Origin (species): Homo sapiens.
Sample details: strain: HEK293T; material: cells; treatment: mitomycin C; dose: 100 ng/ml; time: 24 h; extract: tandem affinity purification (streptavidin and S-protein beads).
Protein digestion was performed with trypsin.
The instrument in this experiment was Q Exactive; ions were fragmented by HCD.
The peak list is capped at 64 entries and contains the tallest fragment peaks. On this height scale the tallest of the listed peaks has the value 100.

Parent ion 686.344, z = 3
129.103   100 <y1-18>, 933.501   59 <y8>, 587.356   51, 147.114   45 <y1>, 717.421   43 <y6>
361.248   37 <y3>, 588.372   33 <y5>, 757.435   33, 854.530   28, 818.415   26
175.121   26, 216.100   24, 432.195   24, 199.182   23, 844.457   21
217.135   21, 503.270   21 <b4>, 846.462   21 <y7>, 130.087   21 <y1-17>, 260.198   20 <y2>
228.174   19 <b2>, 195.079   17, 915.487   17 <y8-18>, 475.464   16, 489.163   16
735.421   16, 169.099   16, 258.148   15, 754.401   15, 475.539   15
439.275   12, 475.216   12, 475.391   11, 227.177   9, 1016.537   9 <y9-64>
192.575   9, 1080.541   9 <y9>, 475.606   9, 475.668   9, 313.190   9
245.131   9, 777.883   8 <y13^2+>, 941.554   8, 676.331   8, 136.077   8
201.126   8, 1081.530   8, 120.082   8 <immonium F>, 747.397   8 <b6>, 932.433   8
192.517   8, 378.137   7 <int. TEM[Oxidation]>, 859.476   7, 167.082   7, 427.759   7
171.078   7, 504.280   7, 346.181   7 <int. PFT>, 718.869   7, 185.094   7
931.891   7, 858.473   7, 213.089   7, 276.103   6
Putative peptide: VKQM[Oxidation]PFTEM[Oxidation]SEENITIK
Probability: 0.99
Bonds covered: 11 of 16
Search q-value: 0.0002
From protein: DNA mismatch repair protein Msh2 (MSH2, P43246)
Location: 891-907
Neutral mass: 2056.010 Da